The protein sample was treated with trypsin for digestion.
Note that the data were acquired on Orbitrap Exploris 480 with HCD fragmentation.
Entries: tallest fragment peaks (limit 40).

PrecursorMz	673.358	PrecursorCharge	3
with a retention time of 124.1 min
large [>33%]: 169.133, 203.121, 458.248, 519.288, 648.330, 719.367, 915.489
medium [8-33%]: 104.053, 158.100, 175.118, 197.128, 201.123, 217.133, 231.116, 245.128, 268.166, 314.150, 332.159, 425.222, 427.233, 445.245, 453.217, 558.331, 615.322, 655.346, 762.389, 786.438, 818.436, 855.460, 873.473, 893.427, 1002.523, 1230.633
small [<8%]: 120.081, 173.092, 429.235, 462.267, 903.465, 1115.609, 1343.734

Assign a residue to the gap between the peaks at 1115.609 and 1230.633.
Gap 115.024: aspartate (D), residue mass 115.027.

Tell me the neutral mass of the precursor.
Applying (m/z − 1.00728) × 3 yields 2017.052 Da.

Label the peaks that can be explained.
175.118 y1, 462.267 y4, 519.288 y5, 648.330 y6, 719.367 y7, 818.436 y8, 915.489 y9, 458.248 y9++, 1002.523 y10, 1115.609 y11, 1230.633 y12, 231.116 b2, 903.465 b8, 445.245 y4-NH3, 203.121 a2, 169.133 internal VP-CO, 197.128 internal VP, 201.123 internal SI, 217.133 internal PF-CO, 245.128 internal PF, 268.166 internal PVA, 314.150 internal PFS-H2O, 332.159 internal PFS, 429.235 internal SILD, 558.331 internal PFSIL, 104.053 imm M, 120.081 imm F

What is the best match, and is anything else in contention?
MVPFSILDLSPVAEGSSIR - fairly confident / MVPFSILDLSPVAEGSTVR - doubtful
Another sequence also explains some of the peaks.

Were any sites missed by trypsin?
There are none.

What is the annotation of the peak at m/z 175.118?
For m/z 175.118, the assignment is y1: the last residue (R), charge 1+.

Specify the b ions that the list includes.
b2 and b8.